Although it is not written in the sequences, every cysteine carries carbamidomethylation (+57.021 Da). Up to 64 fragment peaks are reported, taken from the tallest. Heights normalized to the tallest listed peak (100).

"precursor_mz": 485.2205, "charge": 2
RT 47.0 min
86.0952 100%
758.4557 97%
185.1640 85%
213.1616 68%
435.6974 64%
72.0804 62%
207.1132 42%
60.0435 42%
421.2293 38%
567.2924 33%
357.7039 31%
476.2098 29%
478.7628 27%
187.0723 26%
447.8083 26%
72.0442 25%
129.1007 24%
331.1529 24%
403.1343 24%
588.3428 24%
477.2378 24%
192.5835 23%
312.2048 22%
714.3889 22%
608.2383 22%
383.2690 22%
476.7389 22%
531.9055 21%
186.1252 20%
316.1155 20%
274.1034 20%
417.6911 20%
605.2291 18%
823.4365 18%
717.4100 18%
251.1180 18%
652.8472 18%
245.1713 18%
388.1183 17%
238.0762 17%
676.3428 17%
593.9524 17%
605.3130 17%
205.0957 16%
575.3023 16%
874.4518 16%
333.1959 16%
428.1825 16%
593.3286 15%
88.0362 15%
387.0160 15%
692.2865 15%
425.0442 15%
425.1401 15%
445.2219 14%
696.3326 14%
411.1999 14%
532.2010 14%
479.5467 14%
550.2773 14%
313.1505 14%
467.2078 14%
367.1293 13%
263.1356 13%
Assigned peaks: 333.1959 -> y2; 567.2924 -> y4; 696.3326 -> y5; 435.6974 -> y7++; 187.0723 -> b2; 274.1034 -> b3; 129.1007 -> y1-H2O; 532.2010 -> b5-H2O; 72.0442 -> a1; 476.2098 -> precursor-H2O++; 60.0435 -> imm. S
Peptide call: (ac)-GSSEFSWK, probability 0.90
Explained intensity: 19%
Bond coverage: 5 of 7
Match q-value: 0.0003
From protein: 2,3-bisphosphoglycerate-independent phosphoglycerate mutase (L484_022764, W9SCE4)
Location: 2-9
Observed mass: 968.426 Da
Residues whose order the peaks leave open: F5-S6, W7-K8

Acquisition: Material from Morus alba was analysed. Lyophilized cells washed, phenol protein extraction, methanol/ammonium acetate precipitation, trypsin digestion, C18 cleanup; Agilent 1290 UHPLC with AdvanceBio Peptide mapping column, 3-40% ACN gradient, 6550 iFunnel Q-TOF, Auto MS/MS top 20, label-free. Digestion of the proteins employed trypsin. Acquired on 6550 iFunnel Q-TOF LC/MS with CID.